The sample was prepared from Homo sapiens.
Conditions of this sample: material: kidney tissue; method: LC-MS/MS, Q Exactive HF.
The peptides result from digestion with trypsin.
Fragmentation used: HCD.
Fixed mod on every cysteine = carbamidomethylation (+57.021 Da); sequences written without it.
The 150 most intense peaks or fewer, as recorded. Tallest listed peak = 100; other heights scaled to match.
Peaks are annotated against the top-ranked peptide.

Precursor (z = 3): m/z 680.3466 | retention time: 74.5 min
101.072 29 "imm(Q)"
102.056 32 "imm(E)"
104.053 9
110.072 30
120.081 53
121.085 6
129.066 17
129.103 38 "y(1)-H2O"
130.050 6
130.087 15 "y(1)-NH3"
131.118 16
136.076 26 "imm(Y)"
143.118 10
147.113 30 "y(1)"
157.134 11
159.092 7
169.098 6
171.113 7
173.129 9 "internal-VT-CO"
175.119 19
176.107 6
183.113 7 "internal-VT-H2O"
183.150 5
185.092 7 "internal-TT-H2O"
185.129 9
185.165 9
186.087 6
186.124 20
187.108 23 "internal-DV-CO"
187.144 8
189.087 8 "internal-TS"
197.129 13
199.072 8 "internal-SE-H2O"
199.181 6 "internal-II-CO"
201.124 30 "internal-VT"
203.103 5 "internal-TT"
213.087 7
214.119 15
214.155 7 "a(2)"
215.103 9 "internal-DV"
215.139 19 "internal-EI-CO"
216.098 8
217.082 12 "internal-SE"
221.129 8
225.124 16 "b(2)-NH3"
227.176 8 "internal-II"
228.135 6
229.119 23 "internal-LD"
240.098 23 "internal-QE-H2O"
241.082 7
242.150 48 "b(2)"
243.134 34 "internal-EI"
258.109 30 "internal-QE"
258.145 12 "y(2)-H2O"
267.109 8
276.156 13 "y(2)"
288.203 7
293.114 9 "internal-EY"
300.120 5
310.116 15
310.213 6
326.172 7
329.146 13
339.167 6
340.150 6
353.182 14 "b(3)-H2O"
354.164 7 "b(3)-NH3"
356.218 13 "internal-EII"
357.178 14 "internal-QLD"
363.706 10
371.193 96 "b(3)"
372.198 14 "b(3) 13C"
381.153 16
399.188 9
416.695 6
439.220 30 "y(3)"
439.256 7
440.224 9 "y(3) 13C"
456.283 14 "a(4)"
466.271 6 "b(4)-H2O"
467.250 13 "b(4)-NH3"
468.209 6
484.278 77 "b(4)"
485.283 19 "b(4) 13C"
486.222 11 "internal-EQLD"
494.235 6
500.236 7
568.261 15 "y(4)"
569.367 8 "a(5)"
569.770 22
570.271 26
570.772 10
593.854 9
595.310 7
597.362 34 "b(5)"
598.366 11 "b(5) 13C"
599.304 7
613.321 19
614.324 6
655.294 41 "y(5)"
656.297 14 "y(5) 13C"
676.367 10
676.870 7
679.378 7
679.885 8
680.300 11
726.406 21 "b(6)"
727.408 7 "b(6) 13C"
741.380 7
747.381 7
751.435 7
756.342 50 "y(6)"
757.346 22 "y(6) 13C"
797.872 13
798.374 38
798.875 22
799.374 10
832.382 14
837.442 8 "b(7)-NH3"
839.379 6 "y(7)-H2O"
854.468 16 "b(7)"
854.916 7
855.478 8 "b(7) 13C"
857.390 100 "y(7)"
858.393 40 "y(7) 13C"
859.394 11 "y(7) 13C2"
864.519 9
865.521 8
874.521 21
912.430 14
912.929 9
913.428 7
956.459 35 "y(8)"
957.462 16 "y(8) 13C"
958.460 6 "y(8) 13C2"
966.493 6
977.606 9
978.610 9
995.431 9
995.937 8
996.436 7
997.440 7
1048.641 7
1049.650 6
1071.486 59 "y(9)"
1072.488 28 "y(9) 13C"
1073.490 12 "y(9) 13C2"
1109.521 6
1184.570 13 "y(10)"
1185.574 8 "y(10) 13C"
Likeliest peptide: IQEIIEQLDVTTSEYEK via the M+1 peak
Chance of being right: 90%
Modifications: none; Theoretical neutral mass: 2037.0154 Da; Bonds covered: 15 of 16; From protein: 60 kDa heat shock protein, mitochondrial (HSPD1, P10809); Taxon: Homo sapiens; Neutral mass: 2038.018 Da (M+1 peak); Order not shown by the fragments: I1-Q2